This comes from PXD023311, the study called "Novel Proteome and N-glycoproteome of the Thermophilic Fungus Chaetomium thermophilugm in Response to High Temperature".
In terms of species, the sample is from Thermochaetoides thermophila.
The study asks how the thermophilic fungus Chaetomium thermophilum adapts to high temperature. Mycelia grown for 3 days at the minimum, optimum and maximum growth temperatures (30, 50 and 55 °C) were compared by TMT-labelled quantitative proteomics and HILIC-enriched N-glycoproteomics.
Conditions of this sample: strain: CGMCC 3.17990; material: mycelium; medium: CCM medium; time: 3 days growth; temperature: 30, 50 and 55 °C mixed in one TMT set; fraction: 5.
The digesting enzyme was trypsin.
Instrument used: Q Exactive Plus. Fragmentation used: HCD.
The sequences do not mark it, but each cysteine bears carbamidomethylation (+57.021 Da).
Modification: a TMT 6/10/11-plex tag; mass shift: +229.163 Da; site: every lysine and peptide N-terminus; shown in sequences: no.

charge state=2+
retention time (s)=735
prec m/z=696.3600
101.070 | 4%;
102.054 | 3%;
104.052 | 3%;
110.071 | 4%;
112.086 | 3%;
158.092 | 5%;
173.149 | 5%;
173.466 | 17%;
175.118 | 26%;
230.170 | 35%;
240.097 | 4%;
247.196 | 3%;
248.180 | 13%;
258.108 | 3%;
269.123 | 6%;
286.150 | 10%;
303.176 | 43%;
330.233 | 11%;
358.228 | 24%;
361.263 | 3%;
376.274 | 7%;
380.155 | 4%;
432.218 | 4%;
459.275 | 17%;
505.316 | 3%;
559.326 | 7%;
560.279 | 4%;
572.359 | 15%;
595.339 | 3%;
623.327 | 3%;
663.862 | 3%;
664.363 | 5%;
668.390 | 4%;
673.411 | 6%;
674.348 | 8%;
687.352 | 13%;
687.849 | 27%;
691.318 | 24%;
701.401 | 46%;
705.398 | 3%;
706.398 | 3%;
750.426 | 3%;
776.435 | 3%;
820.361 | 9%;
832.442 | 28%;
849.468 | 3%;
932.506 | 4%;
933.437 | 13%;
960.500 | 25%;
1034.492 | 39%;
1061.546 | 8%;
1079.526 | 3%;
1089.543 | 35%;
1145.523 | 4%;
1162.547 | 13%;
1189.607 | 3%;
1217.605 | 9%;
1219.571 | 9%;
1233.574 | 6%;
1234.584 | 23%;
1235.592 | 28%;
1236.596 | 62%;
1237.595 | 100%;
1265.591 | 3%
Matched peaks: y1 (175.118), y2 (303.176), y3 (432.218), y4 (560.279), y5 (691.318), y6 (820.361), y7 (933.437), y8 (1034.492), b1 (358.228), b2 (459.275), b3 (572.359), b4 (701.401), b5 (832.442), b6 (960.500), b7 (1089.543), b8 (1217.605), y1-NH3 (158.092), y2-NH3 (286.150), a1 (330.233), a4 (673.411), a6 (932.506), a7 (1061.546), a8 (1189.607), precursor-H2O++ (687.352), precursor-NH3++ (687.849), internal QE-H2O (240.097), internal QE (258.108), imm(Q) (101.070), imm(E) (102.054), imm(M) (104.052), imm(R-NH3) (112.086), cleaved tag (230.170)
Plausible peptides: {"QTLEMQEQR": "99%"}
Chemical formula: C54[13C]4H99N16[15N]O20S | Calculated mass: 1390.7078 Da | Backbone bonds with an ion: 8 of 8 | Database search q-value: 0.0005 | Species: Chaetomium thermophilum | Order not shown by the fragments: none